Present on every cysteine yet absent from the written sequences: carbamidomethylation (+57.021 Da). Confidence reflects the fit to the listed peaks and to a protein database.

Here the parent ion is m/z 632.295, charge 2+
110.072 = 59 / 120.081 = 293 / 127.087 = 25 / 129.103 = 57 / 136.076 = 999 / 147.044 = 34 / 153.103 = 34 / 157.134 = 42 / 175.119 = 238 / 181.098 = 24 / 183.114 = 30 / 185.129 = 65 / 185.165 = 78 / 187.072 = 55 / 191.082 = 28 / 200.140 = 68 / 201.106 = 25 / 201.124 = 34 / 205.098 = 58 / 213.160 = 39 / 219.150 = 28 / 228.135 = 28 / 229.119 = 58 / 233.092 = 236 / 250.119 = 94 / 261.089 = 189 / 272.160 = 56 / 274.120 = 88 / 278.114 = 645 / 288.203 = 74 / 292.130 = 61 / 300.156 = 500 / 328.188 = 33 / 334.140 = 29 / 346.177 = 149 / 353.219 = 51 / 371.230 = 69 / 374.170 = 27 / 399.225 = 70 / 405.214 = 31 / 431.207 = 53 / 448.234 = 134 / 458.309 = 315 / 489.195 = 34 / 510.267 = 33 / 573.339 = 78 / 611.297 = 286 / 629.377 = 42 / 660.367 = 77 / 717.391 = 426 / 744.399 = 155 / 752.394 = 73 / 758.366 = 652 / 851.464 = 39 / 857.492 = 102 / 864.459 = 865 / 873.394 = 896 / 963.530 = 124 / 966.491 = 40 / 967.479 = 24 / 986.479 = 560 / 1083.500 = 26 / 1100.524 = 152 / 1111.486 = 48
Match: YNIDFYCLR - secure
Theoretical neutral mass: 1262.5754 Da; Intensity explained: 56%; Bond coverage: 8 of 8; Protein match: Glycosyltransferase family 4 protein (HWQ14_12980, A0A7H8UF14); Protein positions: 25-33; Precursor neutral mass: 1262.575 Da; Stretches of unproven order: none
Peak labels:
110.072 = 59 (?) / 120.081 = 293 (F immonium) / 127.087 = 25 (?) / 129.103 = 57 (?) / 136.076 = 999 (Y immonium) / 147.044 = 34 (?) / 153.103 = 34 (?) / 157.134 = 42 (?) / 175.119 = 238 (y_1) / 181.098 = 24 (?) / 183.114 = 30 (?) / 185.129 = 65 (?) / 185.165 = 78 (?) / 187.072 = 55 (?) / 191.082 = 28 (?) / 200.140 = 68 (int NI-28) / 201.106 = 25 (?) / 201.124 = 34 (int ID-28) / 205.098 = 58 (?) / 213.160 = 39 (?) / 219.150 = 28 (?) / 228.135 = 28 (int NI) / 229.119 = 58 (int ID) / 233.092 = 236 (?) / 250.119 = 94 (a_2) / 261.089 = 189 (b_2-17) / 272.160 = 56 (?) / 274.120 = 88 (int CL) / 278.114 = 645 (b_2) / 288.203 = 74 (y_2) / 292.130 = 61 (?) / 300.156 = 500 (?) / 328.188 = 33 (?) / 334.140 = 29 (?) / 346.177 = 149 (?) / 353.219 = 51 (?) / 371.230 = 69 (?) / 374.170 = 27 (b_3-17) / 399.225 = 70 (?) / 405.214 = 31 (?) / 431.207 = 53 (y_3-17) / 448.234 = 134 (y_3) / 458.309 = 315 (?) / 489.195 = 34 (b_4-17) / 510.267 = 33 (?) / 573.339 = 78 (?) / 611.297 = 286 (y_4) / 629.377 = 42 (?) / 660.367 = 77 (?) / 717.391 = 426 (?) / 744.399 = 155 (?) / 752.394 = 73 (?) / 758.366 = 652 (y_5) / 851.464 = 39 (?) / 857.492 = 102 (?) / 864.459 = 865 (?) / 873.394 = 896 (y_6) / 963.530 = 124 (?) / 966.491 = 40 (?) / 967.479 = 24 (?) / 986.479 = 560 (y_7) / 1083.500 = 26 (y_8-17) / 1100.524 = 152 (y_8) / 1111.486 = 48 (?)

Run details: The sample material stems from Enterobacter cloacae. Conditions of this sample: strain: ATCC 23355; material: cell lysate; extract: streptavidin enrichment of click-labelled proteins. The sample was digested using trypsin. Instrument for these spectra: Q Exactive Plus. Processing: isotope clusters collapsed and converted to charge 1; other peaks left as measured.